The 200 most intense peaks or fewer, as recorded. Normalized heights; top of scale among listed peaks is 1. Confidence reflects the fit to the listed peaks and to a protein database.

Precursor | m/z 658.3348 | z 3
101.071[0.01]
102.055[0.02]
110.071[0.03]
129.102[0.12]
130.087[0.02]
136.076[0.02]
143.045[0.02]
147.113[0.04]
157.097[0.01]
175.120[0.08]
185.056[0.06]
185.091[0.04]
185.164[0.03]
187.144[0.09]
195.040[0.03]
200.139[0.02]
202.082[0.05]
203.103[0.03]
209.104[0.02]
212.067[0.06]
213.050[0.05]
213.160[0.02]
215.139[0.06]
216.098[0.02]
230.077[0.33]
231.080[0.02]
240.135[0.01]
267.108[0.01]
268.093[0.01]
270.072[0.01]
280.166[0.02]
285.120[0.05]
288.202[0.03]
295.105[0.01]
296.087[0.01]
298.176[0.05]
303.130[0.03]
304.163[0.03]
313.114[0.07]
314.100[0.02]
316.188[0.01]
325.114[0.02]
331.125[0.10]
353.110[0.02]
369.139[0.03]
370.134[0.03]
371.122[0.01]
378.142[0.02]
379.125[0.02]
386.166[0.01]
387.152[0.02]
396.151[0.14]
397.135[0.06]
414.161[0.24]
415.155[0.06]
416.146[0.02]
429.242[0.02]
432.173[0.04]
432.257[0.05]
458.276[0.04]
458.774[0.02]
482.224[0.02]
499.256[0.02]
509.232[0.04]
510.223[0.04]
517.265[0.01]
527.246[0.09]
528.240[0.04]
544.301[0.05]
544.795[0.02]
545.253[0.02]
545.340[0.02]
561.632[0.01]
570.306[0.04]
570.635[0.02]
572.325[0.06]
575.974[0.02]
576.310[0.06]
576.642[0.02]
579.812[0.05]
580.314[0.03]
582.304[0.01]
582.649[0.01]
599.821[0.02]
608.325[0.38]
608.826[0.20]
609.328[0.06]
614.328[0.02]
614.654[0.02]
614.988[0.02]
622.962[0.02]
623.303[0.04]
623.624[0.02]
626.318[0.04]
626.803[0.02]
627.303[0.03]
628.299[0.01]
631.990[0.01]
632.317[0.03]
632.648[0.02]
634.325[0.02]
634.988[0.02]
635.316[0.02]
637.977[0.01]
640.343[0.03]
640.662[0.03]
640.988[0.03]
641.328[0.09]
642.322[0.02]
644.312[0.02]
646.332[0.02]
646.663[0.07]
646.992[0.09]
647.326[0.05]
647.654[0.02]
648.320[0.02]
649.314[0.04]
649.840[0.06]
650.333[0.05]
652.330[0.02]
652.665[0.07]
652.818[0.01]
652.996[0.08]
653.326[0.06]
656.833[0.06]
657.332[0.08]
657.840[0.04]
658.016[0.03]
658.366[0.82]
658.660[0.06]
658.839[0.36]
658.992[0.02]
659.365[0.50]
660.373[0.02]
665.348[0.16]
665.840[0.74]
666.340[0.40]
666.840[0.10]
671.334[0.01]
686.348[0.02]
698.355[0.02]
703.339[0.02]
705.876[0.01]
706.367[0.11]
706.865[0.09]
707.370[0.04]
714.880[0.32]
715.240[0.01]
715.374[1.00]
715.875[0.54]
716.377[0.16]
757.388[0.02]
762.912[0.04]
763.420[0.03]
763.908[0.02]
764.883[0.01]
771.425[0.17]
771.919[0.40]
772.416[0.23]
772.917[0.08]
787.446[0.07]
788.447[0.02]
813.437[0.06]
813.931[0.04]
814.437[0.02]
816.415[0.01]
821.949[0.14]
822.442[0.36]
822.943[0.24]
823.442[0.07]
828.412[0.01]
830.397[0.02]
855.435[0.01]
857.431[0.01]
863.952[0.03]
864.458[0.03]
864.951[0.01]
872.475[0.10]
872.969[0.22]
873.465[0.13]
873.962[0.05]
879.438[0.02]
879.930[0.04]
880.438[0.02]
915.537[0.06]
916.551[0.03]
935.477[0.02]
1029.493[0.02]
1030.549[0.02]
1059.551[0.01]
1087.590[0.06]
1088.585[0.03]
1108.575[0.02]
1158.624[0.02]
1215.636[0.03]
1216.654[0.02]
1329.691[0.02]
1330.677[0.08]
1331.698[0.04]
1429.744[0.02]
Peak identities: imm(Q) = 101.071 | imm(E) = 102.055 | y1 = 175.120 | int TT-H2O = 185.091 | int IV-CO = 185.164 | int TI-CO = 187.144 | a2 = 202.082 | int TT = 203.103 | b2-H2O = 212.067 | b2-NH3 = 213.050 | int IV = 213.160 | int TI = 215.139 | int NT = 216.098 | b2 = 230.077 | b2 M+1 = 231.080 | int TTI-H2O = 298.176 | a3 = 303.130 | y2 = 304.163 | b3-H2O = 313.114 | b3-NH3 = 314.100 | int TTI = 316.188 | b3 = 331.125 | b4-H2O = 414.161 | b4 = 432.173 | y3 = 432.257 | y7++ = 458.276 | y7++ M+1 = 458.774 | a5 = 517.265 | b5-H2O = 527.246 | b5-NH3 = 528.240 | y9++ = 544.301 | b5 = 545.253 | y4 = 545.340 | y10++ = 579.812 | y10++ M+1 = 580.314 | y11-NH3++ = 599.821 | y11++ = 608.325 | y11++ M+1 = 608.826 | y11++ M+2 = 609.328 | b6-H2O = 626.318 | b6-NH3 = 627.303 | b13-NH3++ = 649.314 | p-H2O+++ = 652.330 | p-NH3+++ = 652.665 | p-NH3+++ M+1 = 652.996 | p-NH3+++ M+2 = 653.326 | y12++ = 665.348 | y13-H2O++ = 705.876 | y13-NH3++ = 706.367 | y13-NH3++ M+1 = 706.865 | y13-NH3++ M+2 = 707.370 | y13++ = 714.880 | y14-NH3++ = 762.912 | y14-NH3++ M+1 = 763.420 | y14++ = 771.425 | y6 = 787.446 | y6 M+1 = 788.447 | y15-NH3++ = 813.437 | y15-NH3++ M+1 = 813.931 | y15-NH3++ M+2 = 814.437 | y15++ = 821.949 | y16-NH3++ = 863.952 | y16-NH3++ M+1 = 864.458 | y16++ = 872.475 | y7 = 915.537 | y8 = 1030.549 | y9 = 1087.590 | y9 M+1 = 1088.585 | y10 = 1158.624 | y11 = 1215.636 | y12 = 1329.691
Candidate: DNTTIVNGAGDKQNIKER [strong, 90%]
Modifications: none; Chemical formula: C80H137N27O31; Calculated mass: 1971.9974 Da; Precursor error: -7.5 ppm; Share of listed intensity explained: 32%; Backbone bonds with an ion: 15 of 17; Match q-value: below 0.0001; Protein's organism: Bacteroides intestinalis; Measured neutral mass: 1971.983 Da; Residues the ladder does not order: D1-N2, Q13-N14

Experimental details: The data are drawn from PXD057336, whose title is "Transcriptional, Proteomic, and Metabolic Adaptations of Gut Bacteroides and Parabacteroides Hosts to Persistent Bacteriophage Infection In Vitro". The peptides come from proteins digested with trypsin. Fragmentation was carried out by HCD, with Orbitrap Exploris 480 as the instrument.